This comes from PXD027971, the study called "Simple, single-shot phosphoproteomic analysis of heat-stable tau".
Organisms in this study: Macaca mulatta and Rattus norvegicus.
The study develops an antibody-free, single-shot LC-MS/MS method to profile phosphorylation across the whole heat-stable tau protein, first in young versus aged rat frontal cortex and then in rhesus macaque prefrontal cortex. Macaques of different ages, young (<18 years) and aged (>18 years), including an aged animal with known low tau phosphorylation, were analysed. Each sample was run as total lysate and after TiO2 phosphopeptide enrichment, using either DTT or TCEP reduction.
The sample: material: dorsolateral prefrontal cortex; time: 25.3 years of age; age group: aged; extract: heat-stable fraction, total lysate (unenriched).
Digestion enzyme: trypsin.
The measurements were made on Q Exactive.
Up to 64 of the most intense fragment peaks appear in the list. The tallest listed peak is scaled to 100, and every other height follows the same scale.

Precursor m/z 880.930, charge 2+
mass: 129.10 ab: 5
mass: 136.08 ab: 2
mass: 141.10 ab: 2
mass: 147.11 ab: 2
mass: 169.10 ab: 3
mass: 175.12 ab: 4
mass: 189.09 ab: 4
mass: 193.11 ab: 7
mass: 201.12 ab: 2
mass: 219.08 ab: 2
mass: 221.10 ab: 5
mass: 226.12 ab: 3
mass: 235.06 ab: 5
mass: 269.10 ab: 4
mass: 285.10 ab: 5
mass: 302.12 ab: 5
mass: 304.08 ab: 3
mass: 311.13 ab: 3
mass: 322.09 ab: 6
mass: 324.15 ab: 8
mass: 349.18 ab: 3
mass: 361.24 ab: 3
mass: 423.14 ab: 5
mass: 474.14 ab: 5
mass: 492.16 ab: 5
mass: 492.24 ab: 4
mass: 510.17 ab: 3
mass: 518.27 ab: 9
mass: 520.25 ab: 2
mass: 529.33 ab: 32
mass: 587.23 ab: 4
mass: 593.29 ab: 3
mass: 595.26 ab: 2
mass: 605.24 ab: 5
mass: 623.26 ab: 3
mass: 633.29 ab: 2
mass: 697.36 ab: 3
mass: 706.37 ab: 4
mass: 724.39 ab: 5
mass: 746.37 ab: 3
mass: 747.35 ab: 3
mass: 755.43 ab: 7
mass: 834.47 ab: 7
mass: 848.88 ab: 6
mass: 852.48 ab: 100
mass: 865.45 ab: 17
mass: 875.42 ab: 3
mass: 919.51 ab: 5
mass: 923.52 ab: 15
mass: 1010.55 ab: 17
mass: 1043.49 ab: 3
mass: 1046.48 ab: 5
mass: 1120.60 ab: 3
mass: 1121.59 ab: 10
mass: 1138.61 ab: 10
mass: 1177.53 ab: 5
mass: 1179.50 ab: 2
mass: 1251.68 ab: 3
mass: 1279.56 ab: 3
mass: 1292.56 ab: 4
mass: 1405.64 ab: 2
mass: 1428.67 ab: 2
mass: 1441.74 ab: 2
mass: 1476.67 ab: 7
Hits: {"TSMCSIQSAPPEPATLK": 0.99}
Chemical formula: C74H125N19O26S2 | Intensity explained: 66% | Cleavages seen: 12 of 16 | Observed mass: 1759.845 Da | Residues whose order the peaks leave open: T1-S2, P11-E12, P13-A14, T15-L16
Assignments:
147.11,y1
361.24,y3
529.33,y5
755.43,y7
852.48,y8
923.52,y9
1010.55,y10
1138.61,y11
1251.68,y12
1441.74,y14
189.09,b2
423.14,b4
510.17,b5
623.26,b6
129.10,y1-H2O
834.47,y8-H2O
1120.60,y11-H2O
1121.59,y11-NH3
302.12,b3-H2O
492.16,b5-H2O
605.24,b6-H2O
595.26,a6
141.10,AP-CO internal
169.10,AP internal
201.12,SI internal
219.08,SM internal
235.06,MC internal
304.08,SMC-H2O internal
322.09,SMC internal
324.15,PPE internal